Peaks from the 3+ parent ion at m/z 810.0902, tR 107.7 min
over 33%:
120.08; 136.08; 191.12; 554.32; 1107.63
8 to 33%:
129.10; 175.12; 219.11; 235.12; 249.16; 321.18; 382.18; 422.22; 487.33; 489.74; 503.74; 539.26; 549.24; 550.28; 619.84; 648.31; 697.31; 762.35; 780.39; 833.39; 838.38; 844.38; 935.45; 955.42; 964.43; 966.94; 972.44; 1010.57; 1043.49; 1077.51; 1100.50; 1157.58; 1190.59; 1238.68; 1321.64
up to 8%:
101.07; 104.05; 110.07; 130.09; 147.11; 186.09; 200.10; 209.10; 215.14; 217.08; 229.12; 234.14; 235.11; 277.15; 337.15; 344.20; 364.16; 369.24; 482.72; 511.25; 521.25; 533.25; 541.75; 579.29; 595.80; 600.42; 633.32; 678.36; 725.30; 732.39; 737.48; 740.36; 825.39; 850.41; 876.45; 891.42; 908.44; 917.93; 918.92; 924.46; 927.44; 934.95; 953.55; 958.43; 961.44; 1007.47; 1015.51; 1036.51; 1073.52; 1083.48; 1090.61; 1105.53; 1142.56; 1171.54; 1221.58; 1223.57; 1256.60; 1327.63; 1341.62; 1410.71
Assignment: IN[Deamidated]AVAHAC[Carbamidomethyl]PAALMPGSEHLALKR (98%)
Error: -1.1 ppm
Bond coverage: 15 of 22
Precursor neutral mass: 2427.249 Da
Order not fixed by the main ion series: I1-N2, A3-V4, A5-A7, S16-E17, A20-K22
Ions assigned: {"175.12": "y1+", "487.33": "y4+", "600.42": "y5+", "737.48": "y6+", "369.24": "y6++", "953.55": "y8+", "1010.57": "y9+", "1107.63": "y10+", "554.32": "y10++", "1238.68": "y11+", "619.84": "y11++", "1015.51": "y19++", "229.12": "b2+", "678.36": "b7+", "838.38": "b8+", "935.45": "b9+", "503.74": "b10++", "1077.51": "b11+", "539.26": "b11++", "1190.59": "b12+", "595.80": "b12++", "1321.64": "b13+", "1090.61": "y10-NH3+", "104.05": "immonium M", "110.07": "immonium H"}

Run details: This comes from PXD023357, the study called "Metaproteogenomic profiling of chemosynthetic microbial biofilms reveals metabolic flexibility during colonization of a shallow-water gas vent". The sample: organism: microbial mat metagenome (Epsilon- and Gammaproteobacteria); material: filamentous microbial biofilm; setting: shallow-water marine gas vent, about 3 m depth; extract: total protein, Laemmli buffer and urea, in-gel trypsin digest; method: label-free nanoLC-MS/MS, C18, Q Exactive HF, data-dependent acquisition. For digestion, trypsin was used.